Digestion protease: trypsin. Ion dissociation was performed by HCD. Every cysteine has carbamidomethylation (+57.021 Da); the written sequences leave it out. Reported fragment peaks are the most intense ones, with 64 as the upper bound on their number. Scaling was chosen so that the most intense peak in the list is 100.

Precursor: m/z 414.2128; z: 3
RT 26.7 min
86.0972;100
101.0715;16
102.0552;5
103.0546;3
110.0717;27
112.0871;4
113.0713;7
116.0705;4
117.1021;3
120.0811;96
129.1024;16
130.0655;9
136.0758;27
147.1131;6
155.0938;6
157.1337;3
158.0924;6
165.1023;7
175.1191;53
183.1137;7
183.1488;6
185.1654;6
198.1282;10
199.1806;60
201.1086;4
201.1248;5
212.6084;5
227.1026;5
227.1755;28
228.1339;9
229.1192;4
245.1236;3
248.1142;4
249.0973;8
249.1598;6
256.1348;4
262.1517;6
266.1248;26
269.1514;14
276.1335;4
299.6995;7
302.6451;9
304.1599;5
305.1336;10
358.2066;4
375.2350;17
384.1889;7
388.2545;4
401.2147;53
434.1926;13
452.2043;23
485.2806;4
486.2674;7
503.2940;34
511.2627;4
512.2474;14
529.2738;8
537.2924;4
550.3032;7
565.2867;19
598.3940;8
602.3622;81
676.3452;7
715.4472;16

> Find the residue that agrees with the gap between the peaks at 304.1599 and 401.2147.
Gap: 97.0548 | Match: proline (P) | Residue mass: 97.0528

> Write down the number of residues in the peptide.
9 residues in total.

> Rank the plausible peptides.
HQWIFQPER
Conf.: 0.99

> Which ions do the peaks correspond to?
- 86.0972: immonium L/I
- 101.0715: immonium Q
- 102.0552: immonium E
- 110.0717: immonium H
- 112.0871: immonium R-NH3
- 120.0811: immonium F
- 158.0924: y1-NH3
- 175.1191: y1
- 201.1086: y3(2+)
- 227.1026: internal PE
- 248.1142: b2-H2O
- 249.0973: b2-NH3
- 256.1348: y4-H2O(2+)
- 266.1248: b2
- 276.1335: internal FQ
- 304.1599: y2
- 384.1889: y3-NH3
- 401.2147: y3
- 434.1926: b3-H2O
- 452.2043: b3
- 486.2674: internal IFQP
- 511.2627: y4-H2O
- 512.2474: y4-NH3
- 529.2738: y4
- 537.2924: a4
- 565.2867: b4
- 676.3452: y5
Likely interfering peptide: LLVQLSR (2+), giving b2 227.1755, y2 262.1517, y3 375.2350, y4 503.2940, y5 602.3622, y6 715.4472